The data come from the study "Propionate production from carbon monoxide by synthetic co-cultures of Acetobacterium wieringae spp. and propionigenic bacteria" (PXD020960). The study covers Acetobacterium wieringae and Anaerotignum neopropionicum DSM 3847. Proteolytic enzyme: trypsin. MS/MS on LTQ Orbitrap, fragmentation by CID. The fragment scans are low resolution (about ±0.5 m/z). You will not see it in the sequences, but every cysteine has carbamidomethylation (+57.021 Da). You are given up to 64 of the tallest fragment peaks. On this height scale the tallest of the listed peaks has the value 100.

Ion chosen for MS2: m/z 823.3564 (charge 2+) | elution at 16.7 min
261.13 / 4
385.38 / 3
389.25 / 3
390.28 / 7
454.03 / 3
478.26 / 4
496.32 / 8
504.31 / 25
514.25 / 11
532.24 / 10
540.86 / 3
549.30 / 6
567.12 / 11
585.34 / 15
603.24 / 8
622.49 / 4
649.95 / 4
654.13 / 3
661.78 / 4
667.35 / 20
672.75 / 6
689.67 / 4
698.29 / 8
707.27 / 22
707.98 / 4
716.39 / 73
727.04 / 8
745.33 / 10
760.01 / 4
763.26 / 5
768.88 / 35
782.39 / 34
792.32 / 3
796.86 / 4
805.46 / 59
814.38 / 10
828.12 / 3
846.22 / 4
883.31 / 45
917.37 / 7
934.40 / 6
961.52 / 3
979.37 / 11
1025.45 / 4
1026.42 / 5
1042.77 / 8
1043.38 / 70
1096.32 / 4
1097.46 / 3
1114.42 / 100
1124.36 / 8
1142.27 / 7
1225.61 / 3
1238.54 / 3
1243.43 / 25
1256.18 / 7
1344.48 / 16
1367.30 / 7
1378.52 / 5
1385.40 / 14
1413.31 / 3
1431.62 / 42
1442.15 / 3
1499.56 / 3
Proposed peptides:
1. TISTEACTDYNEGGK: secure
Calculated monoisotopic mass: 1644.6937 Da
Share of listed intensity explained: 71%
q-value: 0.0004
Taxon: Anaerotignum neopropionicum
Measured neutral mass: 1644.698 Da
Cleavage: one end was not made by the enzyme
Residues whose order the peaks leave open: T1-I2
Peak annotations:
261.13	y3
390.28	y4
504.31	y5
514.25	b5-H2O
532.24	b5
585.34	b6-H2O
603.24	b6
667.35	y6
672.75	y12++
707.27	y13-H2O++
716.39	y13++
745.33	b7-H2O
763.26	b7
782.39	y7
814.38	precursor-H2O++
883.31	y8
979.37	b9
1025.45	y9-H2O
1026.42	y9-NH3
1043.38	y9
1096.32	y10-H2O
1114.42	y10
1124.36	b10-H2O
1238.54	b11-H2O
1243.43	y11
1344.48	y12
1385.40	b12
1431.62	y13
1499.56	b14